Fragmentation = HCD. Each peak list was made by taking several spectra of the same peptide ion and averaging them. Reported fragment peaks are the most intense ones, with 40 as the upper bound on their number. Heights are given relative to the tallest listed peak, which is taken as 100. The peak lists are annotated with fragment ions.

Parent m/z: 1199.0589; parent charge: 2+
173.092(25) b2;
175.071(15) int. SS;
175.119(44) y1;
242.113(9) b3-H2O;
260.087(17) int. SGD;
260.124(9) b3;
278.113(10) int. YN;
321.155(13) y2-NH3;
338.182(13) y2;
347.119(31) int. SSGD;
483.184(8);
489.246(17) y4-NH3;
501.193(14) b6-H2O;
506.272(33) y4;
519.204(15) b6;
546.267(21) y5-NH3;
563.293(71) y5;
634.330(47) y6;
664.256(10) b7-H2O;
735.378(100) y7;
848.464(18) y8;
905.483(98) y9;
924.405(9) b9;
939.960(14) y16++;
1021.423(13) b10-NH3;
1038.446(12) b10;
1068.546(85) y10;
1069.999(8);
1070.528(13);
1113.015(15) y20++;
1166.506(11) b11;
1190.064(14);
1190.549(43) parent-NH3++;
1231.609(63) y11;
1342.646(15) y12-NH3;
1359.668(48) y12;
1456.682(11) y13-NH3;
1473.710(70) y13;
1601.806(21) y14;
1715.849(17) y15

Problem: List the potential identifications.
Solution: TASSGDYNKNQYYGITAGPAYR
How sure: 0.99